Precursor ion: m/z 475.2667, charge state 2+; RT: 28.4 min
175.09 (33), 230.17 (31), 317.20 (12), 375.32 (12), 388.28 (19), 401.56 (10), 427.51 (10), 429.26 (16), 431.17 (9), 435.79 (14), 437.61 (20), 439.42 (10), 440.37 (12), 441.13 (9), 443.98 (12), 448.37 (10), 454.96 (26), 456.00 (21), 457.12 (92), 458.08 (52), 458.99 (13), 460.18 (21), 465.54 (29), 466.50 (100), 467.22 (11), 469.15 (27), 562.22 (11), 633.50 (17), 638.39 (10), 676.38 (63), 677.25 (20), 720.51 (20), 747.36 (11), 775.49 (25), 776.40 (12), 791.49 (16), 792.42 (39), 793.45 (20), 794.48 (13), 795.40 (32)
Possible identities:
1. (tmt)-SASSNVR, probability 95%
Formula: C35[13C]4H69N12[15N]O14; Monoisotopic mass: 948.5191 Da; Precursor mass error: -0.3 ppm; Matched intensity: 33%; Backbone bonds with an ion: 3 of 6; From protein: Uncharacterized protein C1orf21 (C1orf21, Q9H246); Protein positions: 66-72
Assigned peaks:
175.09 33 y1
230.17 31 ?
317.20 12 b1
375.32 12 ?
388.28 19 y3 or b2
401.56 10 ?
427.51 10 ?
429.26 16 ?
431.17 9 ?
435.79 14 ?
437.61 20 ?
439.42 10 ?
440.37 12 ?
441.13 9 ?
443.98 12 ?
448.37 10 ?
454.96 26 ?
456.00 21 ?
457.12 92 ?
458.08 52 ?
458.99 13 ?
460.18 21 ?
465.54 29 ?
466.50 100 precursor-H2O++
467.22 11 ?
469.15 27 ?
562.22 11 y5 or b4
633.50 17 y6
638.39 10 ?
676.38 63 b5
677.25 20 b5 isotope
720.51 20 ?
747.36 11 ?
775.49 25 b6
776.40 12 b6 isotope
791.49 16 ?
792.42 39 ?
793.45 20 ?
794.48 13 ?
795.40 32 ?

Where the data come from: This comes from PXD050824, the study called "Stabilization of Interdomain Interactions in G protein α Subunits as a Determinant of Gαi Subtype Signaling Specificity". Organism: Homo sapiens. Protease: trypsin. Instrument: Orbitrap Fusion; fragmentation: CID. MS2 resolution: low (0.5 m/z tolerance).